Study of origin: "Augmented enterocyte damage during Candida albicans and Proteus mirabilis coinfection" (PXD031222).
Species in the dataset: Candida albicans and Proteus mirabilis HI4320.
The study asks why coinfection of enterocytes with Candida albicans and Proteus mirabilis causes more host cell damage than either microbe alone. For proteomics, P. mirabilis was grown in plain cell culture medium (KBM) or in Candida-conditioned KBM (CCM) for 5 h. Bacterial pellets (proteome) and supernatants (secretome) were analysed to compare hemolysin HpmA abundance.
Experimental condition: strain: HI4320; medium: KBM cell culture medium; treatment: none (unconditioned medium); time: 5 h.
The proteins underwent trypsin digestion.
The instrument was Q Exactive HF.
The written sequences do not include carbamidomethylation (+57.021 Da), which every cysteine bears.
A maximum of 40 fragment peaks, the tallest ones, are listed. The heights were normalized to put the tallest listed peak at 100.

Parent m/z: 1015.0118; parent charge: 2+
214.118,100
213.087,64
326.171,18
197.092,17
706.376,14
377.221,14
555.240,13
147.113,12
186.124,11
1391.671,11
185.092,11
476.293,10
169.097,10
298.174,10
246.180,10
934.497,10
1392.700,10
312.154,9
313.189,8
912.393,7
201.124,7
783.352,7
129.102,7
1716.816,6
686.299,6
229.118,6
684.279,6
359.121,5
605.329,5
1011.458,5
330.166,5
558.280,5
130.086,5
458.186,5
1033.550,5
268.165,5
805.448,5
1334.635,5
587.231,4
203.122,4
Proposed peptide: VNVPDIGGDEVEVTEVMVK (0.99)
Mods: none
Formula: C87H145N21O32S
Monoisotopic mass: 2028.0085 Da
Backbone bonds with an ion: 13 of 18
Protein: Acetyltransferase component of pyruvate dehydrogenase complex (aceF, B4F0Y7)
Measured neutral mass: 2028.009 Da
Termini: one end was not made by the enzyme
Order not fixed by the main ion series: V1-N2, P4-I6, G8-E10
Assignments: 129.102 [y1-18] | 130.086 [y1-17] | 147.113 [y1] | 185.092 [int. PD-28] | 186.124 [a2] | 197.092 [b2-17] | 201.124 [int. VT] | 213.087 [int. PD] | 214.118 [b2] | 229.118 [int. DI] | 246.180 [y2] | 312.154 [int. VPD] | 313.189 [b3] | 326.171 [int. PDI] | 330.166 [int. EVT] | 359.121 [int. GGDE] | 377.221 [y3] | 476.293 [y4] | 555.240 [int. PDIGGD] | 605.329 [y5] | 706.376 [y6] | 805.448 [y7] | 934.497 [y8] | 1033.550 [y9] | 1334.635 [y12] | 1391.671 [y13] | 1716.816 [y16]